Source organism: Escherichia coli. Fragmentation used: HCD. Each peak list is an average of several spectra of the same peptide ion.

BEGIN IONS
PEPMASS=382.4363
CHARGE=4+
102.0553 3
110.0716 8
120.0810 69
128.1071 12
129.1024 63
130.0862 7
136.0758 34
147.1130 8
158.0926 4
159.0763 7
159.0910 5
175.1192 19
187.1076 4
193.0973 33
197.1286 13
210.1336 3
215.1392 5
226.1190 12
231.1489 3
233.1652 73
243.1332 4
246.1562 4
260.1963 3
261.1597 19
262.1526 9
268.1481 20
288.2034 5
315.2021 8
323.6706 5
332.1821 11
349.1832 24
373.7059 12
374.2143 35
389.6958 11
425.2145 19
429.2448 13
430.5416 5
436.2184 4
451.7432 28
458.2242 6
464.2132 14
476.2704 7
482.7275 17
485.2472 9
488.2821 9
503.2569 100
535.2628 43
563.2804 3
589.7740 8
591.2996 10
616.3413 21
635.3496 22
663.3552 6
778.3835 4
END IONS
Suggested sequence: GYKDVDADKWSSR
Conf.: 0.99
Mods: none
Elemental formula: C66H99N19O23
Monoisotopic mass: 1525.7161 Da
Share of listed intensity explained: 31%
Residues the ladder does not order: G1-Y2
Peaks accounted for:
136.0758	Y immonium
158.0926	y1-17
159.0910	W immonium
175.1192	y1
193.0973	a2
262.1526	y2
323.6706	y5-17^2+
332.1821	y5^2+
349.1832	b3
389.6958	y6^2+
425.2145	y7^2+
436.2184	y11^3+
458.2242	int. KDVD
464.2132	b4
482.7275	y8^2+
535.2628	y4
563.2804	b5
589.7740	b10^2+
663.3552	y5
778.3835	y6